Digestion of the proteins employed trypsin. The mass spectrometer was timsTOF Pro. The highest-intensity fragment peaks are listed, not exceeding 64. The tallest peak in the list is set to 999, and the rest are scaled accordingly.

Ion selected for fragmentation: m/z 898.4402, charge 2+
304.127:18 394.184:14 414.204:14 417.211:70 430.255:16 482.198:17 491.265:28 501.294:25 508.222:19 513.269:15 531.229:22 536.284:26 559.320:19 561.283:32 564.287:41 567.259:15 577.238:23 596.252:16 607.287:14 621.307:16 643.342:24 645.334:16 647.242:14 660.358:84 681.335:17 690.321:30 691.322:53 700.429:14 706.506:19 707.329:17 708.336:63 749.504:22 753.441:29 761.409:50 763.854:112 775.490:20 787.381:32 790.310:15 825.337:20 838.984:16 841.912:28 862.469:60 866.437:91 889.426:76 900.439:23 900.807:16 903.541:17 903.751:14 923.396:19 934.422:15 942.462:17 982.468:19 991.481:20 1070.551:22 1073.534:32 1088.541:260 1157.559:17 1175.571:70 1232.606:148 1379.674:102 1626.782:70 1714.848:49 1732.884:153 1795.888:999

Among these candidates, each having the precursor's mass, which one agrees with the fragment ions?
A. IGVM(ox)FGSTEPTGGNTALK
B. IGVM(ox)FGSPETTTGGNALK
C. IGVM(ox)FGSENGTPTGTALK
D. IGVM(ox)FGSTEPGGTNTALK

IGVM(ox)FGSPETTTGGNALK, candidate B. Compare the matched b and y ions: 12 for A, 15 for B, 10 for C and 11 for D.

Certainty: 99%
Annotation:
prec 1795.888
y11 1088.541
y13 1232.606
y15^2 763.854
y14 1379.674
y7 660.358
prec-H2O^2 889.426
y12 1175.571
b4 417.211
b7 708.336
y9 862.469
y8 761.409
b5 564.287
b8-H2O 787.381
b7-H2O 690.321
y17^2 841.912
a5 536.284
y7-NH3 643.342
y11-H2O 1070.551
y6 559.320
y14-H2O^2 681.335
y12-H2O 1157.559
b6 621.307
b9 934.422